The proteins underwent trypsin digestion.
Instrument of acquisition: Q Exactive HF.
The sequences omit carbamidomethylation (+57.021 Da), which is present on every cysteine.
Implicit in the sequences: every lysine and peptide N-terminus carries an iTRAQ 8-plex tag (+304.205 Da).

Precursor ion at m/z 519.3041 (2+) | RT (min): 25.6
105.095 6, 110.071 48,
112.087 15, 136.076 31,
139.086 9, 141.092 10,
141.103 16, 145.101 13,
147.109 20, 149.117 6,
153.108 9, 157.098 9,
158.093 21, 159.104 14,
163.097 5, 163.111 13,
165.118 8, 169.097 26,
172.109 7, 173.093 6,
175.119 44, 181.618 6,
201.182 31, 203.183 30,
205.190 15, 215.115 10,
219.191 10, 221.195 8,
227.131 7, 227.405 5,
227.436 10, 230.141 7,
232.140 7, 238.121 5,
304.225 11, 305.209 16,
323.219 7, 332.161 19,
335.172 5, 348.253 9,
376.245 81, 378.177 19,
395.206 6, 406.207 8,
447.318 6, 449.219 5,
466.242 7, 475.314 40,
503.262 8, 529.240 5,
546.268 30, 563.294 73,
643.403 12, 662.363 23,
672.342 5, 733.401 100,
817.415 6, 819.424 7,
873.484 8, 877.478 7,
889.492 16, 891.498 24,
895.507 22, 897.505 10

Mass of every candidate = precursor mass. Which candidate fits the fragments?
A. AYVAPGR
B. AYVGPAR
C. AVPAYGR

The peptide is AVPAYGR (C).

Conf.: secure
Assigned peaks: y_5 at 563.294; y_1 at 175.119; b_2 at 475.314; immonium Y at 136.076; y_5-NH3 at 546.268; y_6 at 662.363; y_1-NH3 at 158.093; internal-PAY at 332.161; y_3-NH3 at 378.177; immonium R-NH3 at 112.087; b_4 at 643.403; y_2-NH3 at 215.115; a_1 at 348.253; y_4 at 466.242; y_2 at 232.140; y_3 at 395.206; y_4-NH3 at 449.219